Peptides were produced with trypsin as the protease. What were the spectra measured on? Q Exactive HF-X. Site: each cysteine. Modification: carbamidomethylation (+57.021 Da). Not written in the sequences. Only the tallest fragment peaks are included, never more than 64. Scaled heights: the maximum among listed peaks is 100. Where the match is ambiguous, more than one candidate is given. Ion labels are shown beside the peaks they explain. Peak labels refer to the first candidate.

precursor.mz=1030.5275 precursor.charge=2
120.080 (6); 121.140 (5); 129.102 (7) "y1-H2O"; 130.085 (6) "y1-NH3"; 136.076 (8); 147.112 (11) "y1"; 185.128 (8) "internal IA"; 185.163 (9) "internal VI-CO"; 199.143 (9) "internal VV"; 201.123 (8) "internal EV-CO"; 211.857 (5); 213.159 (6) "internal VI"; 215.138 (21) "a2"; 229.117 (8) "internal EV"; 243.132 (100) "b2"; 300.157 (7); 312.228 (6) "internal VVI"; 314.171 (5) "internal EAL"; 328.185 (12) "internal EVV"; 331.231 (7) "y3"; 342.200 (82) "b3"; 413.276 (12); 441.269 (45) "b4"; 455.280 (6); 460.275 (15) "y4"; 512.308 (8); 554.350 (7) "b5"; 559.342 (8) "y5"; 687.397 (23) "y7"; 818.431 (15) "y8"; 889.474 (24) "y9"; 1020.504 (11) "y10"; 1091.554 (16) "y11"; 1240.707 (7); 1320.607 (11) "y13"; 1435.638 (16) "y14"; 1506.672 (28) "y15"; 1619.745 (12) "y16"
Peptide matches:
1. IEVVIAN[Deamidated]NDAMAMGAVEALK | 0.85
2. IEVVIANN[Deamidated]DAMAMGAVEALK | 0.10
Modifications: deamidation on N7; Formula: C88H150N22O30S2; Theoretical neutral mass: 2059.0330 Da; Precursor mass error: +3.6 ppm; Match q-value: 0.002; Observed mass: 2059.040 Da